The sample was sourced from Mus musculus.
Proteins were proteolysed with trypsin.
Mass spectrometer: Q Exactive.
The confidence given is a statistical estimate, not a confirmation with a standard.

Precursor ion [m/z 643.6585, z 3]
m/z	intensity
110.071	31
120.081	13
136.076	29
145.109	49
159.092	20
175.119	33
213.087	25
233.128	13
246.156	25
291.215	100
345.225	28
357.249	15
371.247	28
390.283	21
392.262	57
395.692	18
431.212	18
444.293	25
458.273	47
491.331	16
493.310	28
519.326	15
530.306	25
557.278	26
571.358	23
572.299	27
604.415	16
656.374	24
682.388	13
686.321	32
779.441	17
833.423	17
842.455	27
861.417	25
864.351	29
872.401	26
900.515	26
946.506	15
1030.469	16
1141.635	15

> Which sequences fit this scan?
  (itraq4)-LEALSSGPGTWESHSAR (confidence 99%)

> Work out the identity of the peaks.
110.071 → immonium H
145.109 → cleaved tag
159.092 → immonium W
175.119 → y(1)+
246.156 → y(2)+
458.273 → b(3)+
557.278 → y(5)+
571.358 → b(4)+
686.321 → y(6)+
872.401 → y(7)+
1030.469 → y(9)+

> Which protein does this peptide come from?
ATP-binding cassette sub-family A member 2 (Abca2, P41234), residues 127 to 143.

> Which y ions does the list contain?
y1, y2, y5, y6, y7 and y9.

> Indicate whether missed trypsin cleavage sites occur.
None were missed.

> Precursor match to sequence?
Theoretical m/z 643.6576; mass error +1.4 ppm.